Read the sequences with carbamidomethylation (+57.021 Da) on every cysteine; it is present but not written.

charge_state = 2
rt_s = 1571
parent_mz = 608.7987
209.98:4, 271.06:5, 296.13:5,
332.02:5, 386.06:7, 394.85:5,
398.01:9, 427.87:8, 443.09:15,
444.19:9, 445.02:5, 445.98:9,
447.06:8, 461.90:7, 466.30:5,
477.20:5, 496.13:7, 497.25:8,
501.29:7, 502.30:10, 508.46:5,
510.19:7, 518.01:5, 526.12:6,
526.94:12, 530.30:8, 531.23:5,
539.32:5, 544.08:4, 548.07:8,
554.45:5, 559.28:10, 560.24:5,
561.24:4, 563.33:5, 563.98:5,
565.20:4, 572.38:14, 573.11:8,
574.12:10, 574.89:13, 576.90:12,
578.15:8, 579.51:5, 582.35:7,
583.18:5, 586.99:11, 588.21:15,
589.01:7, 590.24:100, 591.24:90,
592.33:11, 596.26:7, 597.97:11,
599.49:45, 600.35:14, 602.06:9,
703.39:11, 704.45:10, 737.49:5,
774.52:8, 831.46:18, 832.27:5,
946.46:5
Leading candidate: VGNDGADGSGVIR [0.99]
Error: -1.3 ppm; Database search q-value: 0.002; Measured neutral mass: 1215.583 Da
Peak annotations: 588.21: y6, 703.39: y7, 831.46: y9, 946.46: y10, 559.28: y12++, 386.06: b4, 443.09: b5, 496.13: b6-H2O, 497.25: b6-NH3, 599.49: precursor-H2O++, 589.01: y6 isotope, 832.27: y9 isotope

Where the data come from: The proteins underwent trypsin digestion. The experiment used CID for fragmentation. Fragment masses are of low resolution, good to about 0.5 m/z.